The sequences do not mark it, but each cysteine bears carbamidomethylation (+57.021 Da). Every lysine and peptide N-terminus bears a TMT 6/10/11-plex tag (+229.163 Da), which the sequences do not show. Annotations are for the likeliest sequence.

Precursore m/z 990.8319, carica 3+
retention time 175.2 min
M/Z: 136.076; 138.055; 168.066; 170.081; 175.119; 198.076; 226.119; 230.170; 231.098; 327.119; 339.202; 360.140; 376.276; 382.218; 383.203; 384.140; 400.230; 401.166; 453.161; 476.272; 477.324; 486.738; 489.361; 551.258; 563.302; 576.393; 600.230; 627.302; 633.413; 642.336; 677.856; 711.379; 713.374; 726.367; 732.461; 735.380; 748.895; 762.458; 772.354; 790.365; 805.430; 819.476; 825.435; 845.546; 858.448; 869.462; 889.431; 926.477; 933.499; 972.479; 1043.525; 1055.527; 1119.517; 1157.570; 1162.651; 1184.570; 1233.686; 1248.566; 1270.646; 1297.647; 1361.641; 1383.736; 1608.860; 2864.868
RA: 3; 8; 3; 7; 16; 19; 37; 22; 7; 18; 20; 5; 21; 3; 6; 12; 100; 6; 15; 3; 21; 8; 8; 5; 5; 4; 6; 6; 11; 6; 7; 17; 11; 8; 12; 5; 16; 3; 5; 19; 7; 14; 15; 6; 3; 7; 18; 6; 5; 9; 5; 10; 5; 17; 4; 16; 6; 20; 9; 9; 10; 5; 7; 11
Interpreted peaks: y1 +R 175.119 | y3 +PQ 400.230 | y6 +PVD 711.379 | y7 +F 858.448 | y9 +AN 1043.525 | y10 +N 1157.570 | y11 +I 1270.646 | y12 +L 1383.736 | y14 +PQ 1608.860 | b3 +M(+15.99)YS 627.302 | b4 +Y 790.365 | b5 +V 889.431 | b7 +TE 1119.517 | b8 +E 1248.566 | b9 +L 1361.641 | y3-H2O 382.218 | y3-NH3 383.203 | b2-CH4SO 476.272 | b3-CH4SO 563.302 | b4-CH4SO 726.367 | b4-H2O 772.354 | b5-CH4SO 825.435 | b6-CH4SO 926.477 | b7-CH4SO 1055.527 | b8-CH4SO 1184.570 | b9-CH4SO 1297.647 | internal-LPQ 339.202 | internal-TEE 360.140 | immonium Y 136.076 | tag ion 230.170
Sequence: M(+15.99)YSYVTEELPQLINANFPVDPQR as its M+1 isotope (likely); else M(+15.99)YSYVTEELPQ(+0.98)LINANFPVDPQR (long shot)
Deamidation and a 13C precursor both add about 1 Da.

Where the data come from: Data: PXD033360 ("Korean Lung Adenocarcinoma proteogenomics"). The sample under study is from Homo sapiens. Proteolytic enzyme: trypsin. Instrument = Q Exactive; fragmentation = HCD.